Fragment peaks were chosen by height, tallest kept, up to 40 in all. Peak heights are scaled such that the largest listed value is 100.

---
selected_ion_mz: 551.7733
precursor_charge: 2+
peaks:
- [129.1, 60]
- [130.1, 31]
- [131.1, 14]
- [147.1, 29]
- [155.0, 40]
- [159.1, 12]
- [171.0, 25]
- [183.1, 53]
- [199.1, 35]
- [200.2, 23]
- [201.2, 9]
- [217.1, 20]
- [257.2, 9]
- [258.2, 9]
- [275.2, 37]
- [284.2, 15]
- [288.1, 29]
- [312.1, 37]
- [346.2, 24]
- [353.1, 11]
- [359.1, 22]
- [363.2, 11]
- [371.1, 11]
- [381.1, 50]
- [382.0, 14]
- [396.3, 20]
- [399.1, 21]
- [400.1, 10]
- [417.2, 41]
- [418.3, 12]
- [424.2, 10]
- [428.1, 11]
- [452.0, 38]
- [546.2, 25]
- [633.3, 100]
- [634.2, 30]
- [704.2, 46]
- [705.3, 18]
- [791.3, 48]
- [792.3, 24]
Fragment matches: 147.1 (y1 +K), 275.2 (y2 +K), 346.2 (y3 +A), 417.2 (y4 +A), 546.2 (y5 +E), 633.3 (y6 +S), 704.2 (y7 +A), 791.3 (y8 +S), 396.3 (y8++), 183.1 (b2 +(-nh3)-QA), 312.1 (b3 +E), 399.1 (b4 +S), 129.1 (y1-H2O), 257.2 (y2-H2O), 258.2 (y2-NH3), 381.1 (b4-H2O), 155.0 (a2), 284.2 (a3), 371.1 (a4), 418.3 (y4 iso1), 634.2 (y6 iso1), 705.3 (y7 iso1), 792.3 (y8 iso1)
Shortlist:
1. (-nh3)-QAESASEAAKK (confidence 0.99)
PTMs: ammonia loss on the N-terminus
Formula: C45H75N13O19
Calculated monoisotopic mass: 1101.5302 Da
Error: +1.7 ppm
Protein match: B-cell receptor-associated protein 31 (Bcap31, Q61335)
Protein's organism: Mus musculus
Measured neutral mass: 1101.532 Da
Stretches of unproven order: Q1-A2

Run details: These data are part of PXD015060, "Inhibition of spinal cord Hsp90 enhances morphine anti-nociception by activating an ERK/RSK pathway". Species: Mus musculus. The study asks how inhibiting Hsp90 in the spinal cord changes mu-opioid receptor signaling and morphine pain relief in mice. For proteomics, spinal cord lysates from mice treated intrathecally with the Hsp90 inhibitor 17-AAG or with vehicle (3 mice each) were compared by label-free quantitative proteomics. Conditions of this sample: material: spinal cord lysate; extract: SDS-PAGE gel slice, in-gel trypsin digest. Acquired on Orbitrap Fusion Lumos. Fragment m/z values are accurate only to about 0.5.